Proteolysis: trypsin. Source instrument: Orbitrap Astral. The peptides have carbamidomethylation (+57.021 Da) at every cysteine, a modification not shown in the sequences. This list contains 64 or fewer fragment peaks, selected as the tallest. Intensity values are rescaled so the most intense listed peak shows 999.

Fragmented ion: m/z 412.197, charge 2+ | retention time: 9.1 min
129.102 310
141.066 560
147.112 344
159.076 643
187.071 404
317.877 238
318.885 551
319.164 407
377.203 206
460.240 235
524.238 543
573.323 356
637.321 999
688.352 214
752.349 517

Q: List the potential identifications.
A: {"ADLM(ox)TEK": 0.99}

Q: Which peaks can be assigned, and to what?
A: 147.112 = y1, 377.203 = y3, 524.238 = y4, 637.321 = y5, 319.164 = y5^2, 752.349 = y6, 187.071 = b2, 129.102 = y1-H2O, 460.240 = y4-CH4SO, 573.323 = y5-CH4SO, 688.352 = y6-CH4SO, 159.076 = a2

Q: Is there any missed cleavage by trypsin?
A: No missed cleavages.

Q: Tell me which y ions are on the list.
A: y1, y3, y4, y5 and y6.

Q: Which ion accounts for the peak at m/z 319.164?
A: m/z 319.164 is due to y5^2, that is, the last 5 residues (LMTEK), charge 2+.

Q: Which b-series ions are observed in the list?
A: b2.